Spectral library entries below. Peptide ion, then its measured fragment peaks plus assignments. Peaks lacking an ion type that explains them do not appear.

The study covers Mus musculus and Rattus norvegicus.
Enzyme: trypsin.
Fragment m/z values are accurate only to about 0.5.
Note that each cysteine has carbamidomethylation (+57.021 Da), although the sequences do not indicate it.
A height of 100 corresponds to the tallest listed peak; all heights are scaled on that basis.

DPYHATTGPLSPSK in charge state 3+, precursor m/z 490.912
343.26 / 57 y7^2+ or b6^2+
400.29 / 31 y4-18
413.23 / 69 b8-18^2+
418.15 / 73 y4
419.31 / 15 y4 iso1
422.25 / 49 b8^2+
513.30 / 39 b4
527.28 / 33 b10^2+
531.37 / 45 y5
532.49 / 15 y5 iso1
610.40 / 14 y6-18 or b12-18^2+
628.41 / 100 y6
685.46 / 59 y7
786.47 / 25 y8 or b7
843.49 / 25 b8
P(correct): 0.99